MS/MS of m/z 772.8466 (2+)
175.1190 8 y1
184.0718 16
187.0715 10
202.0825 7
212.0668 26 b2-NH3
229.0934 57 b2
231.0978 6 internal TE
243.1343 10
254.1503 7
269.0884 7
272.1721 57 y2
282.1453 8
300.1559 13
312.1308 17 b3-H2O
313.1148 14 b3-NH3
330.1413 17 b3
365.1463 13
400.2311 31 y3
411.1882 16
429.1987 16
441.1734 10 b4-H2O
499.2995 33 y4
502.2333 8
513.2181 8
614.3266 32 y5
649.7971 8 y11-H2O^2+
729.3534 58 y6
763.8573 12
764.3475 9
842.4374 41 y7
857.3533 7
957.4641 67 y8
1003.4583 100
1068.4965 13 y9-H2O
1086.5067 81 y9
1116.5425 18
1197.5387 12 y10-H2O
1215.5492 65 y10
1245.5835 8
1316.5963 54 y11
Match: NNTEEDLDDVQPR (prob. 99%)
Mods: none
Precursor error: +2.3 ppm
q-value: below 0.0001
Stretches of unproven order: none

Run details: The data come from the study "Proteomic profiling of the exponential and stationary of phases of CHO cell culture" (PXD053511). Species: Cricetulus griseus. A non-antibody-producing CHO-K1GS cell line was grown in shake flasks to compare the proteome of exponential and stationary growth phases. Cells were harvested at 96 h (exponential, n = 4 flasks) and at 168 h (stationary, n = 4 flasks) after seeding. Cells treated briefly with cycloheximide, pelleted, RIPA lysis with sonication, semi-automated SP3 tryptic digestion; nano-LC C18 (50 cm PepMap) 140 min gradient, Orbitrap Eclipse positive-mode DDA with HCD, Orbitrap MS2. Experimental condition: strain: CHO-K1GS (non-antibody producing); material: cell pellet; medium: CD FortiCHO with 4 mM L-glutamine; treatment: cycloheximide before harvest; dose: 100 µg/ml for 5 min; time: 96 h (exponential phase). Proteolysis was carried out with trypsin. Run on Orbitrap Eclipse, fragmented with HCD.